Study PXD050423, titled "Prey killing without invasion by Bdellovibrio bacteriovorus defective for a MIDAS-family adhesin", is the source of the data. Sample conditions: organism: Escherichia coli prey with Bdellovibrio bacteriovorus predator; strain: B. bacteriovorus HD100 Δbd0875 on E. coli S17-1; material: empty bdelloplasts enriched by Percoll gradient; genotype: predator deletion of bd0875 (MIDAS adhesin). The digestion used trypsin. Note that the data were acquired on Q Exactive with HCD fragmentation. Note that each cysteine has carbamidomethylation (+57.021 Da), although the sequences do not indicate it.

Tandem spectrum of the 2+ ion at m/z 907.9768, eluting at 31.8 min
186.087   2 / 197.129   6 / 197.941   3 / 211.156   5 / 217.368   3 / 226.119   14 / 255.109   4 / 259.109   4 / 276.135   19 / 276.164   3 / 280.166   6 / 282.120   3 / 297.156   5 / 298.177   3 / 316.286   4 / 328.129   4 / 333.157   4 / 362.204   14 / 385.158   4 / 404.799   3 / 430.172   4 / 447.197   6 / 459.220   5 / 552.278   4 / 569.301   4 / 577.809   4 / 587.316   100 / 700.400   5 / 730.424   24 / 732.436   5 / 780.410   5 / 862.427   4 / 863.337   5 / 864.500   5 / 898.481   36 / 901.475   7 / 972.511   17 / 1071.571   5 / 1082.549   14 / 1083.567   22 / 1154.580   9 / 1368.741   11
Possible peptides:
1) FQGNPVTVANSIPQAGSK, very strong, 99%
PTMs: none
Precursor error: +3.7 ppm
Explained intensity: 58%
Backbone bonds with an ion: 9 of 17
Observed mass: 1813.939 Da
Termini: one end was not made by the enzyme
Stretches of unproven order: F1-Q2, P5-T7, N10-S11, P13-Q14, A15-K18
Ions assigned:
- 587.316: y6+
- 276.135: b2+
- 972.511: y10+
- 226.119: internal-PQ
- 362.204: y4+
- 1368.741: y14+
- 901.475: y9+
- 280.166: internal-PVT-H2O
- 447.197: b4+
- 197.129: internal-PV
- 1071.571: y11+
- 700.400: y7+
- 297.156: internal-PQA
- 569.301: y6-H2O+
- 333.157: b3+
- 259.109: b2-NH3+
- 430.172: b4-NH3+
- 577.809: y12-H2O++
- 298.177: internal-PVT
- 186.087: internal-QG